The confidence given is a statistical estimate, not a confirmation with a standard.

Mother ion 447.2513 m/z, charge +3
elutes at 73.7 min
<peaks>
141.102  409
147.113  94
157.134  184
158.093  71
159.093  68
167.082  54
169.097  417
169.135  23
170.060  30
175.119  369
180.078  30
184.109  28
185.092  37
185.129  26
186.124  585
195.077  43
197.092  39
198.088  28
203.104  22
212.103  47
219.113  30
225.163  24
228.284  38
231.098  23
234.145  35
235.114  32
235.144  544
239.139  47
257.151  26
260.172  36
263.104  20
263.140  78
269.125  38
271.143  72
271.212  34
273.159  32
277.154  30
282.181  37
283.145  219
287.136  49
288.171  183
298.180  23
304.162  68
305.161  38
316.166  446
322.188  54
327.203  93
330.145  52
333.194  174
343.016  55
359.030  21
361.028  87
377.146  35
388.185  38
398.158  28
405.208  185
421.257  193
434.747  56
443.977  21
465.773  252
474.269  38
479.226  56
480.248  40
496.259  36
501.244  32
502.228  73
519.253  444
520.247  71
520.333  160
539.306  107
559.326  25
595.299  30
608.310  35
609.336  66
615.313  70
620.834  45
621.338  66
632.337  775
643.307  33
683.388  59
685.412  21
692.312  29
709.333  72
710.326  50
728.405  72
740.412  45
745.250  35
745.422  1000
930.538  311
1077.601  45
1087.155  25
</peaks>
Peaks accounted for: y1 (175.119), y2 (304.162), y3 (405.208), y4 (519.253), y5 (632.337), y6 (745.422), y7 (930.538), y7^2 (465.773), y8 (1077.601), y8^2 (539.306), y9^2 (620.834), b2 (263.140), y1-NH3 (158.093), y2-NH3 (287.136), y3-NH3 (388.185), y4-H2O (501.244), y4-NH3 (502.228), y5-NH3 (615.313), a2 (235.144), int. TE-CO (203.104), int. TE (231.098), int. FK[+57.0215] (333.194), int. YFK[+57.0215] (496.259), int. YFK[+57.0215]I (609.336), y9^2 isotope (621.338)
Call: VYFK[+57.0215]ILNTER
Reliability: probable, 90%
Modified residues: carbamidomethylation on K4 | Molecular formula: C62H98N16O17 | Calculated mass: 1338.7296 Da | Bond coverage: 9 of 9 | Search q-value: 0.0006 | Observed mass: 1338.732 Da | Residues whose order the peaks leave open: none

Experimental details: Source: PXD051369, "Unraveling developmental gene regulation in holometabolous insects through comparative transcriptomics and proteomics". Sample organism: Bombyx mori. Conditions of this sample: material: whole animal; time: egg, freshly laid (white); stage: egg. For digestion, trypsin was used. Fragmentation by HCD; spectra measured on Orbitrap Exploris 480.